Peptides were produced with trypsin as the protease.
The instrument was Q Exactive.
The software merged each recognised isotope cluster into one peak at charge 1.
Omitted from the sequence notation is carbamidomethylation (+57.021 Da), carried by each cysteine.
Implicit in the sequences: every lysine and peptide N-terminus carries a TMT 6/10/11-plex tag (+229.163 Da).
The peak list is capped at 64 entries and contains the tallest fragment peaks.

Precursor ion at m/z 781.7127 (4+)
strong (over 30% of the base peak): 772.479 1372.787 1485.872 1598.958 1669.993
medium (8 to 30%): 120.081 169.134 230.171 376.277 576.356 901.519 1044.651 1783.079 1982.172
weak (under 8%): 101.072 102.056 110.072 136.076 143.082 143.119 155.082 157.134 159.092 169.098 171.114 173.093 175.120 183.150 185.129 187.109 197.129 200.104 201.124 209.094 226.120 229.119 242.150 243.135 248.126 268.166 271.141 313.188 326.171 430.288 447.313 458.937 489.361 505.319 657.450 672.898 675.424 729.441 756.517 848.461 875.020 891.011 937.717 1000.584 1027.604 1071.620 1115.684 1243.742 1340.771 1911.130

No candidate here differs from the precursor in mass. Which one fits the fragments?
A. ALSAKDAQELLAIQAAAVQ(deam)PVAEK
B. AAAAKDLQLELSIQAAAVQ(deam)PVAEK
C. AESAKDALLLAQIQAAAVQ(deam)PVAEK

A = ALSAKDAQELLAIQAAAVQ(deam)PVAEK. Matching b and y ions: 18 for A, 12 for B and 12 for C.

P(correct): 99%
Peak identities: imm(Q) = 101.072; imm(E) = 102.056; internal-AA = 143.082; internal-AV-28 = 143.119; internal-LA-28 = 157.134; internal-PV-28 = 169.134; internal-AV = 171.114; internal-LA = 185.129; internal-PV = 197.129; internal-AQ = 200.104; internal-LS = 201.124; internal-VQ(deam) = 229.119; cleaved tag = 230.171; internal-IQ = 242.150; internal-EL = 243.135; internal-PVA = 268.166; internal-QAA = 271.141; internal-AIQ = 313.188; internal-VQ(deam)P = 326.171; y1 = 376.277; y2 = 505.319; y3 = 576.356; y4 = 675.424; y5 = 772.479; y6 = 901.519; y7 = 1000.584; b6 = 1044.651; y8 = 1071.620; b7 = 1115.684; b8 = 1243.742; b9 = 1372.787; b10 = 1485.872; b11 = 1598.958; b12 = 1669.993; b13 = 1783.079; b14 = 1911.130; b15 = 1982.172